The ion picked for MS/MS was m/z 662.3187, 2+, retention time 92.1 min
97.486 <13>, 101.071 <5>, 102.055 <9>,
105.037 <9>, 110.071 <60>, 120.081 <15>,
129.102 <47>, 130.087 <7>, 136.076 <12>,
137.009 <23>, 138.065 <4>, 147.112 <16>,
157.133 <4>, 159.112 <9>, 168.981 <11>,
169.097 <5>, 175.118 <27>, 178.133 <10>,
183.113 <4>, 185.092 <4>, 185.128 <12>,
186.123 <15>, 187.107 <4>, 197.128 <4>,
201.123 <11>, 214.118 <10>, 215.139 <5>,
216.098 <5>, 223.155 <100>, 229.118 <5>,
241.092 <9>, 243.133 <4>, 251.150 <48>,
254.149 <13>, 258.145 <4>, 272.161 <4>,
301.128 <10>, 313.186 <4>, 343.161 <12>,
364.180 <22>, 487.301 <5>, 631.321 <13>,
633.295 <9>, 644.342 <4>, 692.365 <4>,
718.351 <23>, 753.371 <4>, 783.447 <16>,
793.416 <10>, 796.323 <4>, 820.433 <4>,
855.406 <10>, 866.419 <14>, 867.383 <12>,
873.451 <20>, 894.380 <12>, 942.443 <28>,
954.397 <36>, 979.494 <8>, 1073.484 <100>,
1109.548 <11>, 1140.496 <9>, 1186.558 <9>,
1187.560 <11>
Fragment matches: 175.118 [y(1) +R] | 631.321 [y(5)] | 718.351 [y(6) +S] | 855.406 [y(7) +H] | 942.443 [y(8) +S] | 1073.484 [y(9) +M] | 1186.558 [y(10) +I] | 251.150 [b(2) +HI] | 364.180 [b(3)-H2O] | 223.155 [a(2)] | 185.092 [SP internal] | 201.123 [VE-CO internal] | 229.118 [VE internal] | 102.055 [immonium E] | 110.071 [immonium H] | 1187.560 [y(10) isotope]
Likeliest peptide: HIMSHSPMVER
Confidence: high
Modified residues: none
Monoisotopic mass: 1322.6224 Da
Precursor error: +0.4 ppm
Share of listed intensity explained: 49%
Bonds covered: 7 of 10
Neutral mass: 1322.623 Da

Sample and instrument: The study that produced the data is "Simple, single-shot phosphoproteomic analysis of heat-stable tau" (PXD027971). The study covers Macaca mulatta and Rattus norvegicus. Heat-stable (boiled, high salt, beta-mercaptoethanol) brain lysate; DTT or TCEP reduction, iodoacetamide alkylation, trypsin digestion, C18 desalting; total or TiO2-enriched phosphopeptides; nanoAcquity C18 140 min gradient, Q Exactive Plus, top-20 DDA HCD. Sample details: material: dorsolateral prefrontal cortex; time: 25.3 years of age; age group: aged; extract: heat-stable fraction, total lysate (unenriched). Proteins were cut into peptides with trypsin.